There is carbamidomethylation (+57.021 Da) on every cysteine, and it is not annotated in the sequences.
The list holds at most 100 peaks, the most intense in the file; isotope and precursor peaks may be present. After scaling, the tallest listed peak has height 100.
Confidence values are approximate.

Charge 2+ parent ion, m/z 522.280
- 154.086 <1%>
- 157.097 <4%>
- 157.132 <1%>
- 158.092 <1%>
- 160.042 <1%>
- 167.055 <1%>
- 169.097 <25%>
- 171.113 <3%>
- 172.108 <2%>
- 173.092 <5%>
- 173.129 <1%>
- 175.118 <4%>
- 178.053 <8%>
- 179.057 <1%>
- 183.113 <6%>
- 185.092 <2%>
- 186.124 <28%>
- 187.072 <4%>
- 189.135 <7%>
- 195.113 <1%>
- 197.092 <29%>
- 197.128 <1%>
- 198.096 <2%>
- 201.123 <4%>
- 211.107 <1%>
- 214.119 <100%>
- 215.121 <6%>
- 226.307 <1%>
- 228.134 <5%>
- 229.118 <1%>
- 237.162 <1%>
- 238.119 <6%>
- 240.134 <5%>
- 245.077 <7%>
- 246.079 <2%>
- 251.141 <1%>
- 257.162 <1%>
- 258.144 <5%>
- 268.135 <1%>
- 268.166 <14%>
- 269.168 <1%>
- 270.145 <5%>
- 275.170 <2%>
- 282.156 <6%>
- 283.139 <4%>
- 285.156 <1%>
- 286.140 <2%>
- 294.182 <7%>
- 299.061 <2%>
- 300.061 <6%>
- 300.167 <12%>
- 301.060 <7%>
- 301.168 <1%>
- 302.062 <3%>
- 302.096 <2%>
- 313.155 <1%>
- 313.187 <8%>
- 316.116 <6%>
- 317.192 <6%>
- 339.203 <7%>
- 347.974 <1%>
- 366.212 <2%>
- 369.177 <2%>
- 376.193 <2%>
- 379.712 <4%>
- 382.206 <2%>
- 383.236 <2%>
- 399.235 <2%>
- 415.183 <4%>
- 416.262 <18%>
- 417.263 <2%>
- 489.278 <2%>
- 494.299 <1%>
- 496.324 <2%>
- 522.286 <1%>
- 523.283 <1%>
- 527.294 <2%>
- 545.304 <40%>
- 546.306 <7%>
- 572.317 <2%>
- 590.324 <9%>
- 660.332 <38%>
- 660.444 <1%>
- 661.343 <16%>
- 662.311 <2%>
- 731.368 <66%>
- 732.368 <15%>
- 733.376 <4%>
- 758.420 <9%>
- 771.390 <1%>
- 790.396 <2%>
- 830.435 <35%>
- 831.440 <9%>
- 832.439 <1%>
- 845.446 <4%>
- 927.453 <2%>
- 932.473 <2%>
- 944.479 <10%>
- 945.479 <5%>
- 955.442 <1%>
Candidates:
* VNVADEVQR(+14.02) - 90%
Mods: methylation on R9
Calculated monoisotopic mass: 1042.5407 Da
Explained intensity: 69%
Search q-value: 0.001
Protein: Beta-adducin (Add2, Q9QYB8)
Protein's organism: Mus musculus
Observed mass: 1042.545 Da
Residues whose order the peaks leave open: none
Peak assignments: 189.135 y(1), 317.192 y(2), 416.262 y(3), 545.304 y(4), 660.332 y(5), 731.368 y(6), 830.435 y(7), 944.479 y(8), 214.119 b(2), 313.187 b(3), 172.108 y(1)-17, 300.167 y(2)-17, 399.235 y(3)-17, 527.294 y(4)-18, 927.453 y(8)-17, 197.092 b(2)-17, 366.212 b(4)-18, 186.124 a(2), 171.113 int VA, 187.072 int AD, 201.123 int EV-28, 211.107 int EV-18, 228.134 int VQ, 229.118 int EV, 245.077 int DE, 285.156 int NVA, 286.140 int VAD, 316.116 int ADE, 415.183 int VADE, 198.096 b(2)-17 13C, 215.121 b(2) 13C, 246.079 int DE 13C, 301.168 y(2)-17 13C, 417.263 y(3) 13C, 546.306 y(4) 13C, 732.368 y(6) 13C, 733.376 y(6) 13C2, 831.440 y(7) 13C, 832.439 y(7) 13C2, 945.479 y(8) 13C

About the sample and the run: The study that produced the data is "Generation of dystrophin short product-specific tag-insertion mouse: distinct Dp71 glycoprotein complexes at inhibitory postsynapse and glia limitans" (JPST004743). Taxonomy: Mus musculus. Protein digestion was performed with trypsin. Instrument: Q Exactive (fragmentation by HCD).